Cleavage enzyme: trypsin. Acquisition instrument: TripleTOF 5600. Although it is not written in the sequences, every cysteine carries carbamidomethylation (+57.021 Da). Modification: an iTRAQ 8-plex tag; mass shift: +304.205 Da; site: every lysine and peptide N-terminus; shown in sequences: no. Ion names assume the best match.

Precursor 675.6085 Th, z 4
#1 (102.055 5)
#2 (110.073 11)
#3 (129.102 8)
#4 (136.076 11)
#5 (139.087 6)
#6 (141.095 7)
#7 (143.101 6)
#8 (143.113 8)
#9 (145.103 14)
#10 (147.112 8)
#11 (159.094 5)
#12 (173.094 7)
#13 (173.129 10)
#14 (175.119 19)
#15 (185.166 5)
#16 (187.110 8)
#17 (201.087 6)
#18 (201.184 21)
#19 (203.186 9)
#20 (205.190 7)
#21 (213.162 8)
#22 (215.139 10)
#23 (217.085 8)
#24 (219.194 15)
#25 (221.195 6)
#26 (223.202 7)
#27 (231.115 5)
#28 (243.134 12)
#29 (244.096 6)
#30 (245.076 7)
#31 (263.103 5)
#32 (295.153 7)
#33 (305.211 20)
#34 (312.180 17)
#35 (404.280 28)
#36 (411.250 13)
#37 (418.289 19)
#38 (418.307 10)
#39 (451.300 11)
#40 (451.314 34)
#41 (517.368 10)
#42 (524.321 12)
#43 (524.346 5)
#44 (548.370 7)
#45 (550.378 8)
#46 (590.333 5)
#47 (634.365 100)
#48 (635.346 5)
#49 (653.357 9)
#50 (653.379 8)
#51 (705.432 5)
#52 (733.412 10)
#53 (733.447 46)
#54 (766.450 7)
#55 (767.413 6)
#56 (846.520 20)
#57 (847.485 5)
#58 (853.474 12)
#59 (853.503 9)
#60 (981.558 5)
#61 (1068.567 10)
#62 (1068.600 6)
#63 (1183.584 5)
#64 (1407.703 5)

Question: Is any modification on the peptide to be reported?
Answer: No, there is none to report.

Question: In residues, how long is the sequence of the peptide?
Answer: The peptide has 21 residues.

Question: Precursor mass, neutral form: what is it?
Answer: That works out to 2698.405 Da: (m/z − 1.00728) × 4.

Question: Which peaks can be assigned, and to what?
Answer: 102.055 [E immonium] | 110.073 [H immonium] | 175.119 [y1] | 201.087 [int. EA] | 215.139 [int. LE-CO] | 243.134 [int. LE] | 295.153 [y2-NH3] | 305.211 [cleaved tag] | 312.180 [y2] | 411.250 [y3] | 418.289 [b1] | 524.321 [y4] | 634.365 [b3] | 653.379 [y5] | 733.447 [b4] | 766.450 [y6] | 846.520 [b5] | 853.503 [y7] | 981.558 [y8] | 1068.567 [y9] | 1183.584 [y10] | 1407.703 [y12-H2O]

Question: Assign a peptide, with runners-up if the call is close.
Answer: LTDVILEADQNDSQSLELVHR
Posterior probability: 0.99
Other candidates: none close

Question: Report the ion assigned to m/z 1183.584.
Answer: The signal at m/z 1183.584 is annotated y10: the last 10 residues (DSQSLELVHR), charge 1+.

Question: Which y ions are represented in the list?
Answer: y1, y2, y3, y4, y5, y6, y7, y8, y9 and y10.

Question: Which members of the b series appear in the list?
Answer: b1, b3, b4 and b5.